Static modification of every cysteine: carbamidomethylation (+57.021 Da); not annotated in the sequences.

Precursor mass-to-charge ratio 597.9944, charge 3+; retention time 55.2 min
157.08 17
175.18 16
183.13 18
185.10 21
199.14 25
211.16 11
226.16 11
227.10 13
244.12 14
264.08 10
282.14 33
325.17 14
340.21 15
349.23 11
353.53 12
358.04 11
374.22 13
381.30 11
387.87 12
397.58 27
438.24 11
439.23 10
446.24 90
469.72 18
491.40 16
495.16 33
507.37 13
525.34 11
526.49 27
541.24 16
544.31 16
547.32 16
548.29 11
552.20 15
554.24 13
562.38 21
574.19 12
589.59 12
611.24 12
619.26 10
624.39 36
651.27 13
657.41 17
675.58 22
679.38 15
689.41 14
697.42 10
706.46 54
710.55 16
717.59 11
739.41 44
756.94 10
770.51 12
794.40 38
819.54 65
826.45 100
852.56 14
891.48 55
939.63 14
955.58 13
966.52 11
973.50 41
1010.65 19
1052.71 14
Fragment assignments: y1 at 185.10 | y2 at 282.14 | y3 at 381.30 | y4 at 495.16 | y5 at 624.39 | y6 at 739.41 | y7 at 826.45 | y8 at 973.50 | b3 at 349.23 | b3++ at 175.18 | b8 at 819.54 | b9 at 966.52 | b7-NH3 at 689.41 | b13-H2O++ at 697.42 | b7 or b13++ at 706.46
Best candidate: K[Label:13C(6)15N(2)]LVGSVNLFSDENVPR[Label:13C(6)15N(4)] [almost certain]
Mods: a heavy SILAC label on K1 and a heavy SILAC label on R16 | Chemical formula: C66[13C]12H128N16[15N]6O25 | Bond coverage: 9 of 15 | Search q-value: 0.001 | Source protein: Myb-binding protein 1A (MYBBP1A, Q9BQG0) | Location: 231-246 | Neutral mass: 1790.961 Da

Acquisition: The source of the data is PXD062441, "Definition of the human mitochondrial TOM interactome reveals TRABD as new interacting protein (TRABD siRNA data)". Organism of origin: Homo sapiens. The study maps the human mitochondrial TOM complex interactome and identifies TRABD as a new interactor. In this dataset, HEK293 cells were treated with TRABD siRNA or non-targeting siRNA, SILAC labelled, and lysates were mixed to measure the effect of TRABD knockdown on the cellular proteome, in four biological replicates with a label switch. Sample conditions: strain: HEK293 Flp-In T-REx; material: whole cell lysate; medium: SILAC DMEM high glucose with 10% dialyzed FBS; time: 72 h after siRNA transfection; silac mix: TRABD siRNA versus non-targeting siRNA. Peptides were produced with trypsin as the protease. Instrument and fragmentation method: Orbitrap Ascend, HCD. Fragment tolerance: 0.5 m/z.